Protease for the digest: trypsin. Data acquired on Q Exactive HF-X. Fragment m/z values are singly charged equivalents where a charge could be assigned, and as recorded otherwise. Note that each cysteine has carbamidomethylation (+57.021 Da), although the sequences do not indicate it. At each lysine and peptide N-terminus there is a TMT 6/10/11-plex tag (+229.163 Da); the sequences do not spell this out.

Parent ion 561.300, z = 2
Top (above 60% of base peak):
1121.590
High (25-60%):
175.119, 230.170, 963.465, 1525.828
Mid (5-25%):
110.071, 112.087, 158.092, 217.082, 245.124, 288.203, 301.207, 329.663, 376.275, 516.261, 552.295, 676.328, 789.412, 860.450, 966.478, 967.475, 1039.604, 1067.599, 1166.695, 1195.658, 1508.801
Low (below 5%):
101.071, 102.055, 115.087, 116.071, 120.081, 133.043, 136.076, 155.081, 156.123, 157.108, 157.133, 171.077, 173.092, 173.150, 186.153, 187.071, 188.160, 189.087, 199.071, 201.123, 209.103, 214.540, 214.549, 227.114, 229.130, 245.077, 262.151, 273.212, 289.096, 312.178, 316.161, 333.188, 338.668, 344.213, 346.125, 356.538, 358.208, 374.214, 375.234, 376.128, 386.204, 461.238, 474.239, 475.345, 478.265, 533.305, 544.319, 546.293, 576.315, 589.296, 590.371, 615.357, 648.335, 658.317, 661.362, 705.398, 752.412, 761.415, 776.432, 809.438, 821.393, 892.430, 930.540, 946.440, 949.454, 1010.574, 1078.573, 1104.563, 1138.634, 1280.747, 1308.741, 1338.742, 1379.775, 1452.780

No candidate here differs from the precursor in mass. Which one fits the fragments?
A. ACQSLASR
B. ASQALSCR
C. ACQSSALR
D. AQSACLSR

The answer is ACQSLASR, option A.

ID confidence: secure
Fragment annotation:
175.119: y1
262.151: y2
333.188: y3
533.305: y5
661.362: y6
821.393: y7
301.207: b1
461.238: b2
589.296: b3
676.328: b4
789.412: b5
860.450: b6
157.108: y1-H2O
158.092: y1-NH3
245.124: y2-NH3
316.161: y3-NH3
658.317: b4-H2O
273.212: a1
648.335: a4
761.415: a5
552.295: p-H2O++
1121.590: p
376.128: int CQS
101.071: imm(Q)
112.087: imm(R-NH3)
133.043: imm(C(cam))
230.170: intact tag